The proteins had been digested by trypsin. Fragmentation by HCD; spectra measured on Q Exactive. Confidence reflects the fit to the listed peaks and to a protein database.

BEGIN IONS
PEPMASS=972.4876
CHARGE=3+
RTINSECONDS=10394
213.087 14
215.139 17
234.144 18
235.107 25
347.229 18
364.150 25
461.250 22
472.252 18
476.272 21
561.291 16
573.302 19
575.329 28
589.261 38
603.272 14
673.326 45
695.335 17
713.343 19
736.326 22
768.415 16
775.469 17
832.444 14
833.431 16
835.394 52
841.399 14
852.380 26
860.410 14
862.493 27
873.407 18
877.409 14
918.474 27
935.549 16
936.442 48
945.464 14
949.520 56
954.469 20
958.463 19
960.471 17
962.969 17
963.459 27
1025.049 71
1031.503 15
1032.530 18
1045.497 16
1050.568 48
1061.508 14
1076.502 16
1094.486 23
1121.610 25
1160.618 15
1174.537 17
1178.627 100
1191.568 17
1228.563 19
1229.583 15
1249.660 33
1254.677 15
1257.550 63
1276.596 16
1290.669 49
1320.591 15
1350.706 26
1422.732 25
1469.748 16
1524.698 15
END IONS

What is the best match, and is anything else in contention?
YAEPGAFVTPTTTASATAGATSSSIVELSK
Confidence: 99%

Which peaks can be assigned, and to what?
y12 = 1178.627, y9 = 949.520, b8 = 835.394, b9 = 936.442, y10 = 1050.568, b6 = 589.261, y13 = 1249.660, y8 = 862.493, y14 = 1350.706, y11 = 1121.610, b2 = 235.107, b3 = 364.150, b7 = 736.326, y4 = 476.272, internal-PGAFVT = 573.302, y2 = 234.144, y22-NH3++ = 1032.530, internal-PGAFV = 472.252, y3 = 347.229, y7 = 775.469, y12-H2O = 1160.618